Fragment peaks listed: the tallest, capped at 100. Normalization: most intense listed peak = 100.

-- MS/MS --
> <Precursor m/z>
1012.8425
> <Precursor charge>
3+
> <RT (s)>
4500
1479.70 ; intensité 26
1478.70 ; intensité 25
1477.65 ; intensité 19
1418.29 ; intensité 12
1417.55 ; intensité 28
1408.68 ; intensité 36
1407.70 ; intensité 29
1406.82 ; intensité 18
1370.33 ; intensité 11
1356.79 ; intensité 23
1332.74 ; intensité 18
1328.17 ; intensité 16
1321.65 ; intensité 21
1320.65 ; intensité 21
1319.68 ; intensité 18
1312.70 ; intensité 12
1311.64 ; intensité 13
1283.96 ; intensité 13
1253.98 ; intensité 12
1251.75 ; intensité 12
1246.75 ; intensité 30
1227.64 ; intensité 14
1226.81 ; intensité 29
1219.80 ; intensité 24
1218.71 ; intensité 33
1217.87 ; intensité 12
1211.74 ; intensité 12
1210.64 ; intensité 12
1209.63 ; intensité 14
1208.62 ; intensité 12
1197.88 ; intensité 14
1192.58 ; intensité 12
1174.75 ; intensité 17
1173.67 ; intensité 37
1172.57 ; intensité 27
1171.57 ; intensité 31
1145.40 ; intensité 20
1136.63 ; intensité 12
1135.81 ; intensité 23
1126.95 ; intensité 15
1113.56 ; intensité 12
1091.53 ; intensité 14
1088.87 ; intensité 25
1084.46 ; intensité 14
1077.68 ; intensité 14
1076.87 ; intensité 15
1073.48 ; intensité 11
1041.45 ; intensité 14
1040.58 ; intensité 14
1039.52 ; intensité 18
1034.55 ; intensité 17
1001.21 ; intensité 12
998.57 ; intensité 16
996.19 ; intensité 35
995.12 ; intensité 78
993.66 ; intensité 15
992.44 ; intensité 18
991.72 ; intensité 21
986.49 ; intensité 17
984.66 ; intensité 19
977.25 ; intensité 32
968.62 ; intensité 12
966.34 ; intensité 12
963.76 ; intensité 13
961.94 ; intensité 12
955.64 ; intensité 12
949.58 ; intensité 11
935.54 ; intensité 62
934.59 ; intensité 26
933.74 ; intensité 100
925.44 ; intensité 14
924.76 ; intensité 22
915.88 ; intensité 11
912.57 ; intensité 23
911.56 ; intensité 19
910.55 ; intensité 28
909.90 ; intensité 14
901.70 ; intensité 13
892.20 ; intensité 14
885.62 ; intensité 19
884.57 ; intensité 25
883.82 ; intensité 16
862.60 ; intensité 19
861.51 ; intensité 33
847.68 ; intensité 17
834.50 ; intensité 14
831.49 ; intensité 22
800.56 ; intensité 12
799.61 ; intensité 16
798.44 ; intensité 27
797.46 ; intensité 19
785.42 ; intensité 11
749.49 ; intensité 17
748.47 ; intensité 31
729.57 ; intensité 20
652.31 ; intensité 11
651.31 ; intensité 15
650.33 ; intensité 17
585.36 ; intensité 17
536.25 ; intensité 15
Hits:
  FAHSASLAVAESPGESYNPLFLYGGPGLGK, 0.90
Modifications: none
Formula: C140H206N34O42
Error: +0.9 ppm
Share of listed intensity explained: 24%
Cleavages seen: 9 of 29
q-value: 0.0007
Protein match: Chromosomal replication initiator protein DnaA (dnaA, A0A1M6C5L5)
Position in protein: 139-168
Protein's organism: Butyrivibrio fibrisolvens
Precursor neutral mass: 3035.506 Da
Order not fixed by the main ion series: F1-A8, A10-E11, P13-Y17, P19-F21, G24-K30
Labelled peaks: 585.36 y7; 748.47 y8; 749.49 y8 M+1; 785.42 b8; 861.51 y9; 862.60 y9 M+1; 884.57 b9; 909.90 b18²⁺; 933.74 y18²⁺; 977.25 y19²⁺; 1171.57 b12; 1172.57 b12 M+1; 1218.71 y12; 1219.80 y12 M+1; 1226.81 b23²⁺; 1332.74 y13; 1408.68 b28-H2O²⁺ or b28-NH3²⁺

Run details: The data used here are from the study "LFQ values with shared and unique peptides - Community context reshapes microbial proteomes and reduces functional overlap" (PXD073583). Sample conditions: medium: YCFA medium. The proteins were cleaved with trypsin. Which fragmentation method? CID. Expect fragment mass errors of up to 0.5 m/z.